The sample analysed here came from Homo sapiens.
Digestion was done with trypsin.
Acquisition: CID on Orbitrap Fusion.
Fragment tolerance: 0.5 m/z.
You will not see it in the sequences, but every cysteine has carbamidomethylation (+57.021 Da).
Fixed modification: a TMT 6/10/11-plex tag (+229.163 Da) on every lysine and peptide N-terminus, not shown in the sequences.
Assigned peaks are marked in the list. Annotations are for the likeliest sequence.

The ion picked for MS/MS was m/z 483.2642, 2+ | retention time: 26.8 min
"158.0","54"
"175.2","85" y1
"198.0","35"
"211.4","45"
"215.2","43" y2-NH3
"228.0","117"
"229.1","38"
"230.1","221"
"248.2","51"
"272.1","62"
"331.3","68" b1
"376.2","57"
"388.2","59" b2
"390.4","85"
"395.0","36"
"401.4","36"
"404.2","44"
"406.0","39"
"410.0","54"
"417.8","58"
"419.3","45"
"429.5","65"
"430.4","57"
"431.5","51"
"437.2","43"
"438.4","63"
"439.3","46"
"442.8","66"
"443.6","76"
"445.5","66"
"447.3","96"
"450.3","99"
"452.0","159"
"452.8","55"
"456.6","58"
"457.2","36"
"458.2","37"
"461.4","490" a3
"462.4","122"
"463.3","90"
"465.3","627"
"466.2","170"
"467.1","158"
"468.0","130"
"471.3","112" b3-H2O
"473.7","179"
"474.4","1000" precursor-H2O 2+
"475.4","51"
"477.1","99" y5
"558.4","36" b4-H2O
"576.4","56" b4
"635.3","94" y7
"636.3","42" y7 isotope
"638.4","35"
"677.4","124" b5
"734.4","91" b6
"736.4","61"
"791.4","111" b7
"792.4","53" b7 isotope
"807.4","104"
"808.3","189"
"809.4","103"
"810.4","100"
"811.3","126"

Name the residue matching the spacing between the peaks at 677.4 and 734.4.
Peak-to-peak difference 57.0; matches glycine (G), residue mass 57.0.

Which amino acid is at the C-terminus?
Arginine, symbol R.

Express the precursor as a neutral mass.
964.514 Da, which is the difference m/z − 1.00728 multiplied by 2.

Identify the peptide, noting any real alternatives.
TGTSTGGR [very strong, 99%]

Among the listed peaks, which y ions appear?
y1, y5 and y7.

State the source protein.
Filaggrin (FLG, P20930), residues 485 to 492.

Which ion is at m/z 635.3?
The signal at m/z 635.3 is annotated y7: the last 7 residues (GTSTGGR), charge 1+.